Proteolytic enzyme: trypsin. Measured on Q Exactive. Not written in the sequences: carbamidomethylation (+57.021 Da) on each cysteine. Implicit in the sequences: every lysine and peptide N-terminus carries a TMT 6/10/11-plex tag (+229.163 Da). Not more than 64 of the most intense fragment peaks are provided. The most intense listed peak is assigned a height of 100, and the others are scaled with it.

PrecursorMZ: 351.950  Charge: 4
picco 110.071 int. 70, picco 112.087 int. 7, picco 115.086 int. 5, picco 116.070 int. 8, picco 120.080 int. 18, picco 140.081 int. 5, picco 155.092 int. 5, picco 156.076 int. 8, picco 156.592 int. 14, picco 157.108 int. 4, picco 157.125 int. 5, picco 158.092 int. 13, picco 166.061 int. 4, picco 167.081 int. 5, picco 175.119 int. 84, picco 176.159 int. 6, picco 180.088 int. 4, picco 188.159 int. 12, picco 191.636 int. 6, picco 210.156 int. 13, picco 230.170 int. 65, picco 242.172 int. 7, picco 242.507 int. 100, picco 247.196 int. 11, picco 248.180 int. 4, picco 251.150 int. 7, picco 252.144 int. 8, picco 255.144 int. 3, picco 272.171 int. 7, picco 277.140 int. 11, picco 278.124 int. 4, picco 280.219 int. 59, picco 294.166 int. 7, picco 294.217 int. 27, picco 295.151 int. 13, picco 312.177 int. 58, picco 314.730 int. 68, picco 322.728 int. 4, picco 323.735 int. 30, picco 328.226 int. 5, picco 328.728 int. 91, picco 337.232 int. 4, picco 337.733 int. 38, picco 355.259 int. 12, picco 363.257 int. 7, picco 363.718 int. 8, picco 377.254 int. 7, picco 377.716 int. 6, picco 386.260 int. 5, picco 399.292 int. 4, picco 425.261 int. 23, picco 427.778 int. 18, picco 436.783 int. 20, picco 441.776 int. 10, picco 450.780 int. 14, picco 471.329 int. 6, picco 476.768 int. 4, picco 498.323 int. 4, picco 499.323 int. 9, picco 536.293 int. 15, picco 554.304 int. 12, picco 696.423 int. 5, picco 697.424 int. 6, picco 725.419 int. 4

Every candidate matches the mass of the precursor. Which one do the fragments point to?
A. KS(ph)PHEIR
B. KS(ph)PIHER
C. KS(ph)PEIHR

Choice C (KS(ph)PEIHR).

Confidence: 99%
Fragment matches: 328.73 b2-H3PO4++; 175.12 y1+; 110.07 imm H; 230.17 whole tag; 312.18 y2+; 294.22 b1++; 425.26 y3+; 536.29 y4-H2O+; 156.59 y2++; 158.09 y1-NH3+; 295.15 y2-NH3+; 554.30 y4+; 441.78 b4-H3PO4++; 294.17 y2-H2O+; 377.25 b3-H3PO4++; 112.09 imm R-NH3; 377.72 b2++; 157.11 y1-H2O+